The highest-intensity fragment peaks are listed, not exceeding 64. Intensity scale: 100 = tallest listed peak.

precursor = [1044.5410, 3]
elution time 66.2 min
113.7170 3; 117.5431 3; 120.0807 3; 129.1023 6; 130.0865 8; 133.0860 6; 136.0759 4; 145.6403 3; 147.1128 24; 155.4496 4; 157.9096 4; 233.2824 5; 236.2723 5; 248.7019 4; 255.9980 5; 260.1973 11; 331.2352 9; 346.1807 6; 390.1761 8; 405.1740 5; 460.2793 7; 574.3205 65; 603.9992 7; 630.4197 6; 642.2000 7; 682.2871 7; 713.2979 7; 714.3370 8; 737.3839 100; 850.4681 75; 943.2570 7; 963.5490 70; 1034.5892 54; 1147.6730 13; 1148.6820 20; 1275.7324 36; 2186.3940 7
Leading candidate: NKDQEVNFQEYVTFLGALALIYNEALK picked at isotope +1, probability 0.80; alternatively anything else, probability 0.20
Precursor neutral mass: 3130.601 Da (M+1 peak)
Peak annotations: 147.1128 (y1) | 260.1973 (y2) | 331.2352 (y3) | 460.2793 (y4) | 574.3205 (y5) | 737.3839 (y6) | 850.4681 (y7) | 963.5490 (y8) | 1034.5892 (y9) | 1147.6730 (y10) | 1275.7324 (y12) | 714.3370 (b6) | 129.1023 (y1-18) | 130.0865 (y1-17) | 390.1761 (int NFQ) | 120.0807 (Imm-F) | 136.0759 (Imm-Y) | 1148.6820 (y10 13C)

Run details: Derived from Homo sapiens. Digestion protease: trypsin. Fragmentation used: HCD.